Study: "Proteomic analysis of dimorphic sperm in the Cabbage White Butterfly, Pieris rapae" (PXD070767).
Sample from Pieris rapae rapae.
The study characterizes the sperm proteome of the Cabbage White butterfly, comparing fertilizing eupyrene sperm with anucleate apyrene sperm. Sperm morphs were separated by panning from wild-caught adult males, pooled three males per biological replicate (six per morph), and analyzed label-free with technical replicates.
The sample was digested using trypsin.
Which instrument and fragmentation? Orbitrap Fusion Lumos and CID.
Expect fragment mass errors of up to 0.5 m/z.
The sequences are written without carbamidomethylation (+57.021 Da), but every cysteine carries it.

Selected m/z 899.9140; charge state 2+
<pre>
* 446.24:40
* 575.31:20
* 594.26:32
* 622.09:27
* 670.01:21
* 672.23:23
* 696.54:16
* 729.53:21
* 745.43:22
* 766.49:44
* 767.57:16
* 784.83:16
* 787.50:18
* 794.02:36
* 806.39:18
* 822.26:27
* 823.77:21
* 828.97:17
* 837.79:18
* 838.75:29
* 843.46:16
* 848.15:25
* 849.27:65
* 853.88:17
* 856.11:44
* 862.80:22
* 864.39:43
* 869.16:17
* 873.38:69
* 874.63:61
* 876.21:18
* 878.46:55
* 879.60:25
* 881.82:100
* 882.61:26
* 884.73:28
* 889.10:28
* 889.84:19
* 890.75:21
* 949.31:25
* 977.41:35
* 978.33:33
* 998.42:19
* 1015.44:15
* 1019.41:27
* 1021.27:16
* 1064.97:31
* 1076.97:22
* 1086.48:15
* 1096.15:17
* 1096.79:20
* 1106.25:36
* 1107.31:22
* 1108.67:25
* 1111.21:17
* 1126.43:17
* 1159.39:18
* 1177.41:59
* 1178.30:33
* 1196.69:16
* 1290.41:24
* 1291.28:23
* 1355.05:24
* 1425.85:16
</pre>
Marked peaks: 1177.41 (y(9)) | 446.24 (y(3)) | 1106.25 (y(8)) | 977.41 (y(7)) | 1178.30 (y(9) iso1) | 622.09 (b(5)) | 822.26 (b(7)) | 848.15 (y(6)) | 1290.41 (y(10)) | 1291.28 (y(10) iso1) | 1107.31 (y(8) iso1) | 890.75 (precursor-H2O++) | 575.31 (y(4)) | 1159.39 (y(9)-H2O) | 1111.21 (b(9))
ID: YSEELAEECLEWIK (prob. 99%)
PTMs: only the fixed ones
Molecular formula: C80H119N17O28S
Share of listed intensity explained: 24%
Observed mass: 1797.813 Da